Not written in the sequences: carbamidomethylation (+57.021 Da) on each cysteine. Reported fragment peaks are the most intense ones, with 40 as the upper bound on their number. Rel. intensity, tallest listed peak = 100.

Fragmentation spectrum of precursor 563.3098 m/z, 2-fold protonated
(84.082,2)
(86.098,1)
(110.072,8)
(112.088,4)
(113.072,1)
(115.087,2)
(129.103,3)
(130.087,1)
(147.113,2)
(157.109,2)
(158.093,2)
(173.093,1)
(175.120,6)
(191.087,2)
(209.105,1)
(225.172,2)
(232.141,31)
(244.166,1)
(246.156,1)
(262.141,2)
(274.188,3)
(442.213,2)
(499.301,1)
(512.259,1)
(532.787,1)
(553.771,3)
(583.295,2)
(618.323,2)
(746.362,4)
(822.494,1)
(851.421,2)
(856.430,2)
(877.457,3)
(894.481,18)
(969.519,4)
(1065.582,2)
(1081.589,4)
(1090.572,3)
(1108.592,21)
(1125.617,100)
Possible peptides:
1) RLTHTLGDGR | confident, 99%
Modifications: none; Cleavages seen: 5 of 9; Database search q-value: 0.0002; Protein: Major membrane protein I (mmpI3, A0ABY3YTV6); Position in protein: 69-78; Observed mass: 1124.605 Da
Ion assignments:
86.098 → imm(L/I)
110.072 → imm(H)
112.088 → imm(R-NH3)
157.109 → y1-H2O+
158.093 → y1-NH3+
175.120 → y1+
232.141 → y2+
618.323 → y6+
856.430 → y8+
877.457 → b8-NH3+
894.481 → b8+
969.519 → y9+
1125.617 → parent+

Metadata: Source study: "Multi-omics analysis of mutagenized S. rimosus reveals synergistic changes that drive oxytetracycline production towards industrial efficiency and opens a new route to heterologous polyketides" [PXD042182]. Species: Streptomyces rimosus subsp. rimosus. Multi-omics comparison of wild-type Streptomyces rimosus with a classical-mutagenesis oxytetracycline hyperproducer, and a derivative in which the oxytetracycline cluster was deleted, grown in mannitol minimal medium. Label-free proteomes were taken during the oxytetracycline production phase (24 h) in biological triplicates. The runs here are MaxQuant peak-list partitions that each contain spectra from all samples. The proteins were cleaved with trypsin. The mass spectrometer used for acquisition was Q Exactive HF. Charge deconvolution was applied to those fragments whose charge was readable.